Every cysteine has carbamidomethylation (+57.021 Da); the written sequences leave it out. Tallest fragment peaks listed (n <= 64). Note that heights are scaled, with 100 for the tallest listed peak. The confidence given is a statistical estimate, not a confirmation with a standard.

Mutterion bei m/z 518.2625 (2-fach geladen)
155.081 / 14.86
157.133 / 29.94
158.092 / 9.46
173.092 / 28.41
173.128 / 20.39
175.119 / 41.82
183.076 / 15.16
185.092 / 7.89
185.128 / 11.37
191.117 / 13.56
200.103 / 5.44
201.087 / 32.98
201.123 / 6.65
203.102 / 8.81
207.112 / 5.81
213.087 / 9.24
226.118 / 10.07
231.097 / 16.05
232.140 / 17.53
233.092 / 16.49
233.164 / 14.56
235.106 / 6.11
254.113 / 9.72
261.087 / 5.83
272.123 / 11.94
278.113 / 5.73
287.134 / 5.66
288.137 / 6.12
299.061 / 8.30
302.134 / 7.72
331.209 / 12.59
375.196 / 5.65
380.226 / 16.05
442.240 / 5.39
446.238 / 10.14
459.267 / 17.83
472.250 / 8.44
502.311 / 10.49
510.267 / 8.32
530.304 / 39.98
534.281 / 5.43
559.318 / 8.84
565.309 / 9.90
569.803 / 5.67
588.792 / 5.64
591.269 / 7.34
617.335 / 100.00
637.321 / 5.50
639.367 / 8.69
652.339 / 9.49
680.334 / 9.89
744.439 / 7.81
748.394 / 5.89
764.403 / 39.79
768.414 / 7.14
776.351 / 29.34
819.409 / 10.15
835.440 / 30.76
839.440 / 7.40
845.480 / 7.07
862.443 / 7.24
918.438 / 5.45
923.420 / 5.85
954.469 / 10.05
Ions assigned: {"y1-NH3": 158.092, "a2": 173.092, "y1": 175.119, "b2-H2O": 183.076, "int(AQ)": 200.103, "b2": 201.087, "int(FS-CO)": 207.112, "y2": 232.140, "int(FS)": 235.106, "b3-H2O": 254.113, "b3": 272.123, "int(SAQ)": 287.134, "y3": 331.209, "y4-NH3": 442.240, "y4": 459.267, "y5": 530.304, "y6": 617.335, "y7": 764.403, "y8": 835.440}
Possible sequences:
* EAAFSAQVGR (0.99)
Molecular formula: C44H70N14O15
Monoisotopic mass: 1034.5145 Da
Precursor error: -3.9 ppm
Share of listed intensity explained: 49%
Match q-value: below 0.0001

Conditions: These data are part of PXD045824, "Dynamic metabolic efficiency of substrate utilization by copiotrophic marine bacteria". Organisms in this study: Alteromonas macleodii and Ruegeria pomeroyi DSS-3. Experimental condition: strain: DSS-3; material: cells; medium: acetate. Protein cleavage by trypsin. The measurements were made on Orbitrap Fusion.